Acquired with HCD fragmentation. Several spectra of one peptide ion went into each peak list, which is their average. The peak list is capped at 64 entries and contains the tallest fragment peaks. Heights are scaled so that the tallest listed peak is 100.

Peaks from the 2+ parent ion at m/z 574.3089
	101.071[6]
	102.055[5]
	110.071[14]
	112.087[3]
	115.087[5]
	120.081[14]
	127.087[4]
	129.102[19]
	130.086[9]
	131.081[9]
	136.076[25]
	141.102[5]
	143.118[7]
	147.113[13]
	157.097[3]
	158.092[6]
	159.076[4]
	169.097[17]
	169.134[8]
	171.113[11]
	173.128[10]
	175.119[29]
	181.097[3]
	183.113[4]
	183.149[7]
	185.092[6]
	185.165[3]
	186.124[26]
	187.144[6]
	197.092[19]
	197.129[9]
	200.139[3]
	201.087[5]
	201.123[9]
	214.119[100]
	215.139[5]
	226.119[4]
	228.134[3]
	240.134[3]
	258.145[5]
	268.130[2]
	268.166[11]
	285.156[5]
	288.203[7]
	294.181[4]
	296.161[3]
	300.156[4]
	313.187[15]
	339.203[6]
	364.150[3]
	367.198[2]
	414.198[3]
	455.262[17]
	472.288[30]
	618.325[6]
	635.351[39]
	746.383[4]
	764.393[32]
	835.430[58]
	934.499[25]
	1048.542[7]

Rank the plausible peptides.
VNVAEYPSLR [0.99]

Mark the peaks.
175.119: y1 +R; 288.203: y2 +L; 472.288: y4 +PS; 635.351: y5 +Y; 764.393: y6 +E; 835.430: y7 +A; 934.499: y8 +V; 1048.542: y9 +N; 214.119: b2 +VN; 313.187: b3 +V; 158.092: y1-NH3; 455.262: y4-NH3; 618.325: y5-NH3; 746.383: y6-H2O; 197.092: b2-NH3; 296.161: b3-NH3; 367.198: b4-NH3; 186.124: a2; 143.118: VA-CO internal; 157.097: PS-CO internal; 171.113: VA internal; 173.128: SL-CO internal; 183.113: SL-H2O internal; 185.092: PS internal; 201.087: AE internal; 201.123: SL internal; 285.156: NVA internal; 300.156: VAE internal; 364.150: AEY internal; 414.198: NVAE internal; 102.055: imm(E); 112.087: imm(R-NH3); 136.076: imm(Y)

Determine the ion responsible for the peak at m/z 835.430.
At m/z 835.430 the ion is y7, which denotes the last 7 residues (AEYPSLR), charge 1+.

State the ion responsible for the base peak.
m/z 214.119 is identified as b2, representing the first 2 residues (VN), charge 1+.

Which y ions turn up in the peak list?
y1, y2, y4, y5, y6, y7, y8 and y9.